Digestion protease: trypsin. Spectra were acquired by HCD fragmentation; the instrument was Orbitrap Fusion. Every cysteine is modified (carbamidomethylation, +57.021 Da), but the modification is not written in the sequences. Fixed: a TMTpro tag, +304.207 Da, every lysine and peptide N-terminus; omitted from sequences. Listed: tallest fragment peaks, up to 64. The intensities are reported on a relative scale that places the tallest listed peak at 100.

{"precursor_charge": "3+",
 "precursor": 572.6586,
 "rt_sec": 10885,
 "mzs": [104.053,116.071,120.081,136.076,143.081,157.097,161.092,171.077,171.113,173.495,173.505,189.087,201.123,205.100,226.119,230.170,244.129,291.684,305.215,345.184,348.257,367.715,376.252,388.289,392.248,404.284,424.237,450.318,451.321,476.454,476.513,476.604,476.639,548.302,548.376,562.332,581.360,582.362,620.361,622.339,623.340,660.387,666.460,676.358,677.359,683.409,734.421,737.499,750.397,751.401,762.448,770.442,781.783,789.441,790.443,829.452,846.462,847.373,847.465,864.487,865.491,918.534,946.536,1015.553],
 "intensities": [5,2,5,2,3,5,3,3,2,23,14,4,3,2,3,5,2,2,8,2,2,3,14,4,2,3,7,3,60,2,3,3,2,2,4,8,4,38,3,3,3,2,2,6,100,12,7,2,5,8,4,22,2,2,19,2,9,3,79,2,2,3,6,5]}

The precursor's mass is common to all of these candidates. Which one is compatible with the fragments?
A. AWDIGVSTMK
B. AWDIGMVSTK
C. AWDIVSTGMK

A fits best.

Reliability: high
Explained peaks: b3 = 677.359, b5 = 847.465, y1 = 451.321, y2 = 582.362, y4 = 770.442, b4 = 790.443, b1 = 376.252, y3 = 683.409, b2 = 562.332, whole tag = 305.215, b6 = 946.536, b7-H2O = 1015.553, internal GV = 157.097, M immonium = 104.053, a4 = 762.448, internal ST = 189.087, internal GVS-H2O = 226.119, a6 = 918.534, internal ST-CO = 161.092, internal ST-H2O = 171.077, internal GVS = 244.129, b5-H2O = 829.452, a1 = 348.257, y2++ = 291.684, internal IG = 171.113